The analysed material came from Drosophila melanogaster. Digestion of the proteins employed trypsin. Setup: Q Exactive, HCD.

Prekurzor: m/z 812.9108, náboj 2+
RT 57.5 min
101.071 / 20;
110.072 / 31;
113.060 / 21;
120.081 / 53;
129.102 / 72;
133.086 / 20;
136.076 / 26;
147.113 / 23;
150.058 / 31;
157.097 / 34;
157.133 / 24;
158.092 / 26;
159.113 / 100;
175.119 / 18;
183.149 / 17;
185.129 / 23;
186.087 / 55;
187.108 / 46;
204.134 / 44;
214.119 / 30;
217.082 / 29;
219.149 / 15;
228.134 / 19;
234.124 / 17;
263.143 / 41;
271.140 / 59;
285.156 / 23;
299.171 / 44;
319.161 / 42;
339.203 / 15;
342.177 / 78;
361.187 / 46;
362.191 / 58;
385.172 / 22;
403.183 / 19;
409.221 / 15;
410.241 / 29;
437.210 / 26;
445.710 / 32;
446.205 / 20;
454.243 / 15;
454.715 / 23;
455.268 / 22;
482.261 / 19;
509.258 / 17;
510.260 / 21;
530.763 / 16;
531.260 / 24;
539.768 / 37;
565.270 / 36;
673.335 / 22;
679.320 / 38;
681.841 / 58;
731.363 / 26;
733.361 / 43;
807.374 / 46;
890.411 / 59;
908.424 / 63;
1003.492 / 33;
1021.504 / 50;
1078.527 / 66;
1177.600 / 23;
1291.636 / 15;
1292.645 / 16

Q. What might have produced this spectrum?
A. {"LADHQNQTIGVNALM": "99%"}

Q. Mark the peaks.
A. y1 +M 150.058, y2 +L 263.143, b2 +LA 185.129, b4 +DH 437.210, b5 +Q 565.270, b6 +N 679.320, b7 +Q 807.374, b8 +T 908.424, b8^2 454.715, b9 +I 1021.504, b10 +G 1078.527, b10^2 539.768, b11 +V 1177.600, b12 +N 1291.636, b13^2 +A 681.841, b8-H2O 890.411, b8-H2O^2 445.710, b8-NH3^2 446.205, b9-H2O 1003.492, b10-H2O^2 530.763, b10-NH3^2 531.260, b13-NH3^2 673.335, a2 157.133, a4 409.221, int. GVN 271.140, int. VNA 285.156, int. NAL 299.171, int. GVNA 342.177, immonium Q 101.071, immonium H 110.072, b12+i 1292.645

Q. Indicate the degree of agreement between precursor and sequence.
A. The deviation from the calculated m/z of 812.9092 is +1.9 ppm.

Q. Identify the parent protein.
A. Aluminum tubes, isoform G (alt, Q960Y8), residues 293 to 307.